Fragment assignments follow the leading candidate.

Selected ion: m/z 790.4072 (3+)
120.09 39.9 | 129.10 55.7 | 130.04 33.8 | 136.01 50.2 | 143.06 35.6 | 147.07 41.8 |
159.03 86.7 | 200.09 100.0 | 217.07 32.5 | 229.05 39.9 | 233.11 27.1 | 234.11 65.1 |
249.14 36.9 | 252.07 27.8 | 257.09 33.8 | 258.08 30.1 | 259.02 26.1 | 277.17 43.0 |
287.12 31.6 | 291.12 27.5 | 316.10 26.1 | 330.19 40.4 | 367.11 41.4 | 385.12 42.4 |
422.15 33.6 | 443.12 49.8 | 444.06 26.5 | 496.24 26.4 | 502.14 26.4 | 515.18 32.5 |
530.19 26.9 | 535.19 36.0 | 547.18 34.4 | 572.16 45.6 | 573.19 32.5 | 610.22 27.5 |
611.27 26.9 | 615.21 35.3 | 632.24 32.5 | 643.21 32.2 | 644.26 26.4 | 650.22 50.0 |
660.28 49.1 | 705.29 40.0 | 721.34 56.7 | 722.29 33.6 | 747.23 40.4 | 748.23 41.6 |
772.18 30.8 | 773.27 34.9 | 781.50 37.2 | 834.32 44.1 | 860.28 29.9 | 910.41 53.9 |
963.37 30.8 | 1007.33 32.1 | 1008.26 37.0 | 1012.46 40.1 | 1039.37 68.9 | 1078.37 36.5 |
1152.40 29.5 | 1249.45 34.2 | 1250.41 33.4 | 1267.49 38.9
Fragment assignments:
* 147.07 = y(1) +K
* 422.15 = y(3) +FQ
* 535.19 = y(4) +L
* 650.22 = y(5) +D
* 721.34 = y(6) +A
* 834.32 = y(7) +L
* 963.37 = y(8) +E
* 1078.37 = y(9) +D
* 1249.45 = y(11) +GN
* 277.17 = b(2) +IY
* 547.18 = b(5) +VGN
* 660.28 = b(6) +L
* 1007.33 = b(9) +PYS
* 860.28 = b(16)++
* 257.09 = y(2)-H2O
* 530.19 = b(5)-NH3
* 249.14 = a(2)
* 120.09 = imm(F)
* 136.01 = imm(Y)
* 722.29 = y(6) isotope
* 1250.41 = y(11) isotope
First choice: IYVGNLPYSIGNDELADLFQK [0.99]
Mods: none
Molecular formula: C109H165N25O34
Theoretical neutral mass: 2368.1951 Da
Matched intensity: 32%
Bonds covered: 13 of 20
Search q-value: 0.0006
Protein: RRM domain-containing protein (A0A913XN93)
Order not fixed by the main ion series: I1-Y2, V3-N5, P7-S9, G11-N12, F19-Q20

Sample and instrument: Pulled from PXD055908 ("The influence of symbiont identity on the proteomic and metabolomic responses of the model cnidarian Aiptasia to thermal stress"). Species sampled: Exaiptasia diaphana. Experimental condition: material: host tissue fraction (symbionts removed). Digestion enzyme: trypsin. Acquisition details: instrument Orbitrap Fusion Lumos, fragmentation HCD. Fragment tolerance: 0.5 m/z.